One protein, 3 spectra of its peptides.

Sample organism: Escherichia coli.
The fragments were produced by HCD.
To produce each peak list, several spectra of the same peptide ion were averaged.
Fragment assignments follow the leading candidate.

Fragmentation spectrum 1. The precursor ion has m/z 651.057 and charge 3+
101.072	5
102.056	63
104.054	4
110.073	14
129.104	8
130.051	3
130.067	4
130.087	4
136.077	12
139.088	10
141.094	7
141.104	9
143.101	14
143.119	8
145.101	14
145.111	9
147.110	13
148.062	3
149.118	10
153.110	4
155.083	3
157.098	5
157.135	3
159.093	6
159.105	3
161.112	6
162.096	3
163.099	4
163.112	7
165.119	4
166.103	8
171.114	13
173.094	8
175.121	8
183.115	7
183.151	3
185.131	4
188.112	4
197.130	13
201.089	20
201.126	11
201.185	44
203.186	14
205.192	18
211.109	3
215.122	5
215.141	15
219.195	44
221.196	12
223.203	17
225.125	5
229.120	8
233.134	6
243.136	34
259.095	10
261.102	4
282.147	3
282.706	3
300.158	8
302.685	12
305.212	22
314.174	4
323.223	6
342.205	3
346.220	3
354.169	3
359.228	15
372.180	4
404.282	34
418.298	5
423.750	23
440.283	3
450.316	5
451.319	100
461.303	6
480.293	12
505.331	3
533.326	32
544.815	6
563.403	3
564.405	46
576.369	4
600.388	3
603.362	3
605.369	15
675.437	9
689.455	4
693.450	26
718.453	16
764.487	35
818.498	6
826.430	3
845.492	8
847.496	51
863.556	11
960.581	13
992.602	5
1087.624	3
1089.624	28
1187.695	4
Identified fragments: [(102.056, "imm E"), (282.147, "int(EVA-18)"), (282.706, "y2^2"), (300.158, "int(EVA)"), (305.212, "intact tag"), (314.174, "int(EAL)"), (342.205, "int(IEV)"), (354.169, "int(EIE-18)"), (372.180, "int(EIE)"), (404.282, "b1"), (451.319, "y1"), (505.331, "a2"), (533.326, "b2"), (564.405, "y2"), (576.369, "a3"), (675.437, "y3-18"), (693.450, "y3"), (764.487, "y4"), (863.556, "y5"), (992.602, "y6"), (1187.695, "b8")]
Assignment: (itraq8)-VEALEIEVAELK(itraq8)
Chance of being right: 99%
Other candidates: none

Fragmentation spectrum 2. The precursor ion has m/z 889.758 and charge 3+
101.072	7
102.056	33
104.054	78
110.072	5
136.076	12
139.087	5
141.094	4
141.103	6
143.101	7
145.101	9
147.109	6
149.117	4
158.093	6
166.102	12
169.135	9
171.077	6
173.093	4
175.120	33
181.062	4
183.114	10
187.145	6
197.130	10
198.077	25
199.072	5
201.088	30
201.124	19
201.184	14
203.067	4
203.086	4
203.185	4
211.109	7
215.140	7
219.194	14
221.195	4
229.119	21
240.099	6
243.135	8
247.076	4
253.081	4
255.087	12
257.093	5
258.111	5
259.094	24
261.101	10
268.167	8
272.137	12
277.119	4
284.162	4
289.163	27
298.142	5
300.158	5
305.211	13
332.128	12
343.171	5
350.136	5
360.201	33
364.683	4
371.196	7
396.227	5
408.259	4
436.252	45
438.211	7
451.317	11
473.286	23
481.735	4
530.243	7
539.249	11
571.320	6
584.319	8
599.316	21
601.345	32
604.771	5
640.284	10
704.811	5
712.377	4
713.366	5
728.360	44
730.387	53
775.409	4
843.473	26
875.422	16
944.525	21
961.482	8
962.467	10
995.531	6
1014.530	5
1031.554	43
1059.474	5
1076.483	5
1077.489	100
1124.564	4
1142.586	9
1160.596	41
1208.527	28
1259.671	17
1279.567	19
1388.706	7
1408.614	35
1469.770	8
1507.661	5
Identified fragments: [(101.072, "imm Q"), (102.056, "imm E"), (104.054, "imm M"), (136.076, "imm Y"), (158.093, "y1-17"), (173.093, "int(AE-28)"), (175.120, "y1"), (187.145, "int(TL-28)"), (197.130, "int(TL-18)"), (201.088, "int(AE)"), (201.124, "int(EV-28)"), (203.067, "int(SD)"), (203.086, "int(MA)"), (211.109, "int(EV-18)"), (215.140, "int(TL)"), (229.119, "int(EV)"), (240.099, "int(EQ-18)"), (243.135, "int(LE)"), (247.076, "int(DM)"), (258.111, "int(EQ)"), (272.137, "y2-17"), (277.119, "int(EF)"), (289.163, "y2"), (300.158, "int(AEV)"), (305.211, "intact tag"), (332.128, "int(MAE)"), (343.171, "y3-17"), (350.136, "int(FSD)"), (360.201, "y3"), (371.196, "int(LEQ)"), (408.259, "a1"), (436.252, "b1"), (473.286, "y4"), (571.320, "a2"), (584.319, "y5-17"), (599.316, "b2"), (601.345, "y5"), (712.377, "y6-18"), (713.366, "y6-17"), (728.360, "b3"), (730.387, "y6"), (843.473, "y7"), (875.422, "b4"), (944.525, "y8"), (962.467, "b5"), (1014.530, "y9-17"), (1031.554, "y9"), (1059.474, "b6-18"), (1077.489, "b6"), (1142.586, "y10-18"), (1160.596, "y10"), (1208.527, "b7"), (1259.671, "y11"), (1279.567, "b8"), (1388.706, "y12"), (1408.614, "b9")]
Assignment: (itraq8)-MYEFSDMAEVESTLEQLANR
Chance of being right: 99%
Other candidates: none

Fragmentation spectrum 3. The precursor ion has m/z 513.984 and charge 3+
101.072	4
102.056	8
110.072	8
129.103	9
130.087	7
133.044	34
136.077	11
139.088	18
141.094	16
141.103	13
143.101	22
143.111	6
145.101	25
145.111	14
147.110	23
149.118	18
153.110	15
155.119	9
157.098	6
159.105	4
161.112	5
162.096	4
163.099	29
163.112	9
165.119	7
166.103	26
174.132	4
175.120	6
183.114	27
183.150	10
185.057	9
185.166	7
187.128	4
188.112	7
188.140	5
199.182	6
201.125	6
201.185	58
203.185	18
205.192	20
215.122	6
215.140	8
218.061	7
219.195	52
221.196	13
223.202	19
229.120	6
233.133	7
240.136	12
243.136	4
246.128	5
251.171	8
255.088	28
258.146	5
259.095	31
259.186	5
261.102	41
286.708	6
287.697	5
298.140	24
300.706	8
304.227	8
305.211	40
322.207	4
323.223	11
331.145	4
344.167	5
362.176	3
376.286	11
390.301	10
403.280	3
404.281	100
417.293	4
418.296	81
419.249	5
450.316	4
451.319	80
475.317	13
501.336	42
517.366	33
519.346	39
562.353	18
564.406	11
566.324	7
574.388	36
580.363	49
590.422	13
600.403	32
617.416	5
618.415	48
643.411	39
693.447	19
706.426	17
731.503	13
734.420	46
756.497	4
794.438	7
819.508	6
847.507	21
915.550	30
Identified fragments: [(102.056, "imm E"), (133.044, "imm C(cam)"), (305.211, "intact tag"), (331.145, "int(IGC(cam))"), (376.286, "a1"), (404.281, "b1"), (451.319, "y1"), (517.366, "b2"), (562.353, "y2-18"), (574.388, "b3"), (580.363, "y2"), (693.447, "y3"), (706.426, "a4"), (734.420, "b4"), (819.508, "a5"), (847.507, "b5")]
Assignment: (itraq8)-VIGC(cam)LLEK(itraq8)
Chance of being right: 99%
Other candidates: none

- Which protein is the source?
  UPF0502 protein YceH (yceH, P29217).

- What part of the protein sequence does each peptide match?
  VIGCLLEK (12-19), MYEFSDMAEVESTLEQLANR (124-143), VEALEIEVAELK (192-203).

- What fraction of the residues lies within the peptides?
  They account for 40 of the protein's 215 residues (19%).